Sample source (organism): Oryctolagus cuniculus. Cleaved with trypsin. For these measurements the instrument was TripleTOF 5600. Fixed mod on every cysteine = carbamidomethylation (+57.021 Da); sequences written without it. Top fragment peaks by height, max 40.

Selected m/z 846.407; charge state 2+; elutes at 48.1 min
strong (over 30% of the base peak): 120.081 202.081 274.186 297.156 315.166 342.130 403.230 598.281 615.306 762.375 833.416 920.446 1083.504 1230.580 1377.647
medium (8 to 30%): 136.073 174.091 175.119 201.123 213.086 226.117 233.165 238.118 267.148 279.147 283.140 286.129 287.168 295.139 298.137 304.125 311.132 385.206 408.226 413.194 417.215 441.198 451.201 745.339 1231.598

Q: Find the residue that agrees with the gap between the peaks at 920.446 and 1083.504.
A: Measured gap 163.058 versus residue mass 163.063: a match to tyrosine (Y).

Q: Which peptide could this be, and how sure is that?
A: NSLFFYSAFPDEVR
Posterior probability: 99%

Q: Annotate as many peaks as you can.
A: 175.119 -> y(1) +R, 274.186 -> y(2) +V, 403.230 -> y(3) +E, 615.306 -> y(5) +PD, 762.375 -> y(6) +F, 833.416 -> y(7) +A, 417.215 -> y(7)++, 920.446 -> y(8) +S, 1083.504 -> y(9) +Y, 1230.580 -> y(10) +F, 1377.647 -> y(11) +F, 202.081 -> b(2) +NS, 315.166 -> b(3) +L, 598.281 -> y(5)-NH3, 297.156 -> b(3)-H2O, 298.137 -> b(3)-NH3, 287.168 -> a(3), 201.123 -> SL internal, 213.086 -> PD internal, 342.130 -> PDE internal, 408.226 -> LFF internal, 441.198 -> PDEV internal, 120.081 -> imm F, 136.073 -> imm Y

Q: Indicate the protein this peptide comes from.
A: Arylsulfatase A (ARSA, G1SUZ7), residues 371 to 384.